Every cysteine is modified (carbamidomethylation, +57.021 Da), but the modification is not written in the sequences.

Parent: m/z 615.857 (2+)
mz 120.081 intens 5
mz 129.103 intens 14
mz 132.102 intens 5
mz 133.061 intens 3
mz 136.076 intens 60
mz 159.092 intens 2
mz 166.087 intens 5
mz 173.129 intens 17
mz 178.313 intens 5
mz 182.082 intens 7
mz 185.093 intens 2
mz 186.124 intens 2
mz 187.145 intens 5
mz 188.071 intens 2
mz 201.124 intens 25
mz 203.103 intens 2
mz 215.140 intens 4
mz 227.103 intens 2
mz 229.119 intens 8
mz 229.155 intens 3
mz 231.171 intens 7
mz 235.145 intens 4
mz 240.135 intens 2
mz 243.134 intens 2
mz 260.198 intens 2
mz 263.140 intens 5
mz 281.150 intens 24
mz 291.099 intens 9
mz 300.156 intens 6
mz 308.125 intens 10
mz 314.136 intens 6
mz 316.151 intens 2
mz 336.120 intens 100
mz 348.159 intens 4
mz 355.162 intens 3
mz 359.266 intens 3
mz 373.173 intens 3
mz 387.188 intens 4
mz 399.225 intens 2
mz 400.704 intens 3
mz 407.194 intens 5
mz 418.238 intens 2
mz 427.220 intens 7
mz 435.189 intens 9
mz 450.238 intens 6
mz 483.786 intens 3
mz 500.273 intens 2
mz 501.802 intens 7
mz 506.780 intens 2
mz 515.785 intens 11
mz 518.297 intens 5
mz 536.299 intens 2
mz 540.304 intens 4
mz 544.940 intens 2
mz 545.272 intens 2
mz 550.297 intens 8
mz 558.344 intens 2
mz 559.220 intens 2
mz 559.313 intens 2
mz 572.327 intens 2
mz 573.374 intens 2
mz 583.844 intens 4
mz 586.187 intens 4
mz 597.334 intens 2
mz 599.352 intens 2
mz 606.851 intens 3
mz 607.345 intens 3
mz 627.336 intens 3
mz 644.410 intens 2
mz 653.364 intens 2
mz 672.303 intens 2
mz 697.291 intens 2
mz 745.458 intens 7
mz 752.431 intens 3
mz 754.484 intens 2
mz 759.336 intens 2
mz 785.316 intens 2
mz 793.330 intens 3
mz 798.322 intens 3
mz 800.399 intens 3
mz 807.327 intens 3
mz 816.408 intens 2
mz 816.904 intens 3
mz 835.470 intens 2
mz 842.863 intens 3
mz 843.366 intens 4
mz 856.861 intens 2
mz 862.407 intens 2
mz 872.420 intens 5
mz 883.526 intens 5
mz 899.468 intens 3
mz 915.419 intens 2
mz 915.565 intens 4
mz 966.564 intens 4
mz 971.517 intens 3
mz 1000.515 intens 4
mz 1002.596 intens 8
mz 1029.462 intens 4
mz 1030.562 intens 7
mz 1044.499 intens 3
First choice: DLSGITKQQKL [0.90]
Modifications: none
Elemental formula: C53H95N15O18
Intensity explained: 15%
Bonds covered: 8 of 10
Protein's organism: Homo sapiens
Peptide ends: one end was not made by the enzyme
Order taken from the database: K7-Q9
What each peak is: 132.10 is y1, 201.12 is a2, 229.12 is b2, 260.20 is y2, 316.15 is b3, 355.16 is b4-18, 373.17 is b4, 501.80 is y9(2+), 558.34 is y10(2+), 606.85 is parent-18(2+), 607.35 is parent-17(2+), 644.41 is y5, 745.46 is y6, 915.57 is y8, 971.52 is b9, 1002.60 is y9

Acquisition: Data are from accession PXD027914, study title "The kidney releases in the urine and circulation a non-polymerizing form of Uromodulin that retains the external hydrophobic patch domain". The sample was taken from Homo sapiens. Recorded for this sample: method: Orbitrap Fusion Lumos, chymotrypsin digest, EThcD. The proteins had been digested by chymotrypsin. Peptide fragmentation: HCD.